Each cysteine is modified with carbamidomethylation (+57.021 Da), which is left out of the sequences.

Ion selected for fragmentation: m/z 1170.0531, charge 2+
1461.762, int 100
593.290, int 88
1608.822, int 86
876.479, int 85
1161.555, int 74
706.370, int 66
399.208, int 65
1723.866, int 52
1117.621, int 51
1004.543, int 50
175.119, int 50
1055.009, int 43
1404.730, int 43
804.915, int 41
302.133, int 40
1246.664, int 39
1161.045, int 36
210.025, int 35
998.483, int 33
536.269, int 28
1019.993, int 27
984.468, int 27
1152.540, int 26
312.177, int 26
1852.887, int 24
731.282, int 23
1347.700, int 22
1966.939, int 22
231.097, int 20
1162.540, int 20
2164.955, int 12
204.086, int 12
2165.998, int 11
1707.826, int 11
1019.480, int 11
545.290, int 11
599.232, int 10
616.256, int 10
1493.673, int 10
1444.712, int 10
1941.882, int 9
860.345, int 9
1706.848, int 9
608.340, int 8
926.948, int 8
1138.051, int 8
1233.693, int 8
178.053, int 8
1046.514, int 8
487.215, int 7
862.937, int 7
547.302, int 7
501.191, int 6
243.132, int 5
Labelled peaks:
mz,ion
175.119,y1
312.177,y2
399.208,y3
536.269,y4
593.290,y5
706.370,y6
876.479,y8
1004.543,y9
1117.621,y10
1246.664,y11
1347.700,y12
1404.730,y13
1461.762,y14
1608.822,y15
804.915,y15²⁺
1723.866,y16
1852.887,y17
926.948,y17²⁺
1966.939,y18
1019.480,y19²⁺
1055.009,y20²⁺
231.097,b2
302.133,b3
487.215,b5
616.256,b6
731.282,b7
1444.712,y14-NH3
599.232,b6-NH3
860.345,b8-H2O
1161.045,parent-H2O²⁺
1161.555,parent-NH3²⁺
243.132,EL internal
Top hit: TEAANEDFGGTELQGLLGHSHR (very high)
Modifications: none | Formula: C98H151N31O36 | Monoisotopic mass: 2338.0938 Da | Precursor mass error: -0.9 ppm | Explained intensity: 80% | Backbone bonds with an ion: 19 of 21 | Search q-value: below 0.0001 | From protein: Protein smoothened (smo, P91682) | Measured neutral mass: 2338.092 Da | Residues the ladder does not order: T1-E2, G15-L16

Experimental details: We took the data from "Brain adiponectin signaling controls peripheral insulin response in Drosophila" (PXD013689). The biological source of the sample is Drosophila melanogaster. Co-immunoprecipitation mass spectrometry was used to find endogenous interactors of the Drosophila adiponectin receptor (AdipoR). Myc-tagged AdipoR was pulled down with anti-Myc beads from larvae that express it ubiquitously. Wild-type larvae and larvae expressing an unrelated Myc-tagged seven-pass membrane protein (Smo-myc) served as negative controls, and co-expression with human adiponectin served as a positive control, each in triplicate. Sample details: material: whole larvae lysate; extract: anti-Myc immunoprecipitation. The proteins underwent trypsin digestion. Acquisition instrument: Q Exactive.